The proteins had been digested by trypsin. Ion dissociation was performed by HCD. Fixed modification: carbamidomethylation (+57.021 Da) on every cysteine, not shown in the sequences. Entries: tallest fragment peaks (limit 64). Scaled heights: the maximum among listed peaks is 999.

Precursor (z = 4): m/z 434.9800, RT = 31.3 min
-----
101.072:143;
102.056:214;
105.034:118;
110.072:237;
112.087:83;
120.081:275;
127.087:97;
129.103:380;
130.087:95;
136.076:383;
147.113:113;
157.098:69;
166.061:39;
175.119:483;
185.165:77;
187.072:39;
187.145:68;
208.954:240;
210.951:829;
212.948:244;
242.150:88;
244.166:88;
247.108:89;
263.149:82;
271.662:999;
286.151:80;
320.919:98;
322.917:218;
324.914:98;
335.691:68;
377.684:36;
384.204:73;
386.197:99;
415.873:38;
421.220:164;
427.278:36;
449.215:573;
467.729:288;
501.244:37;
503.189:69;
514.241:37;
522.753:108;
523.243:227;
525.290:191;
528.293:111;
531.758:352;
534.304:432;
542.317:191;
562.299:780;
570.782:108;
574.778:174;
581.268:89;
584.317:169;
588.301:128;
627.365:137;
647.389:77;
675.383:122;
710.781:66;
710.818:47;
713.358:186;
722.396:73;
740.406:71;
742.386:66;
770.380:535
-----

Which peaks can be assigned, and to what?
* 175.119 = y1
* 542.317 = y4
* 271.662 = y4 2+
* 386.197 = y6 2+
* 467.729 = y7 2+
* 531.758 = y8 2+
* 588.301 = y9 2+
* 286.151 = b2
* 449.215 = b3
* 562.299 = b4
* 675.383 = b5
* 525.290 = y4-NH3
* 263.149 = y4-NH3 2+
* 377.684 = y6-NH3 2+
* 522.753 = y8-H2O 2+
* 523.243 = y8-NH3 2+
* 421.220 = a3
* 534.304 = a4
* 647.389 = a5
* 242.150 = int LQ
* 101.072 = imm. Q
* 102.056 = imm. E
* 112.087 = imm. R-NH3
* 136.076 = imm. Y

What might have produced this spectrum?
REYLLQYNDPNRR
Chance of being right: 99%

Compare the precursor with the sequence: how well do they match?
By calculation the m/z is 434.9761, which means an error of +8.9 ppm.

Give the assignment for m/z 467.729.
The signal at m/z 467.729 corresponds to y7 2+, namely the last 7 residues (YNDPNRR), charge 2+.